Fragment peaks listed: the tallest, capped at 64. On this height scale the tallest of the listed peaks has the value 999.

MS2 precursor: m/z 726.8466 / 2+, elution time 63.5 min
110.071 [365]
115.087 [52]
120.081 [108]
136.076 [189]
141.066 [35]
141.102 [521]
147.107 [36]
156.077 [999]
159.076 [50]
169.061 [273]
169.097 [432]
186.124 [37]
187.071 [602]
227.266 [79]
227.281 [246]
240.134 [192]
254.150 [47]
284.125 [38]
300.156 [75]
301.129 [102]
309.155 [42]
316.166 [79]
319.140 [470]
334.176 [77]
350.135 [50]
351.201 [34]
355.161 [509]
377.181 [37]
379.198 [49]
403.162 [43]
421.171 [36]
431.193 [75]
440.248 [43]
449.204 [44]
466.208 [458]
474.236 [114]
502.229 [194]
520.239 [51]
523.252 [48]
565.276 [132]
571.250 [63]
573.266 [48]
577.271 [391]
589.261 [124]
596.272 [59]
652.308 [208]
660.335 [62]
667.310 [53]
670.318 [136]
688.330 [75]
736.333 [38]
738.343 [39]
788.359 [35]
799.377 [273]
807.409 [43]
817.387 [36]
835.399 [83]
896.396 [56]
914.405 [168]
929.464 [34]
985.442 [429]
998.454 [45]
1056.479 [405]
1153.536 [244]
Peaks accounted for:
- 156.077: y1 +H
- 319.140: y2 +Y
- 466.208: y3 +F
- 565.276: y4 +V
- 652.308: y5 +S
- 799.377: y6 +F
- 914.405: y7 +D
- 985.442: y8 +A
- 1056.479: y9 +A
- 1153.536: y10 +P
- 577.271: y10(2+)
- 187.071: b2 +EG
- 300.156: b3 +L
- 301.129: y2-18
- 896.396: y7-18
- 169.061: b2-18
- 379.198: b4-18
- 159.076: a2
- 141.102: PA-28 internal
- 169.097: PA internal
- 240.134: PAA internal
- 316.166: FSV-18 internal
- 334.176: FSV internal
- 350.135: DFS internal
- 355.161: PAAD internal
- 421.171: ADFS internal
- 449.204: DFSV internal
- 502.229: PAADF internal
- 589.261: PAADFS internal
- 110.071: imm H
- 120.081: imm F
- 136.076: imm Y
Candidate: EGLPAADFSVFYH
Estimated confidence: firm, 99%
Mods: none
Formula: C69H93N15O20
Theoretical neutral mass: 1451.6721 Da
Precursor error: +4.5 ppm
Bond coverage: 11 of 12
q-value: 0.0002
Precursor neutral mass: 1451.679 Da
Peptide ends: one end was not made by the enzyme
Order taken from the database: E1-G2

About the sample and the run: Protein cleavage by trypsin. The fragmentation method was HCD.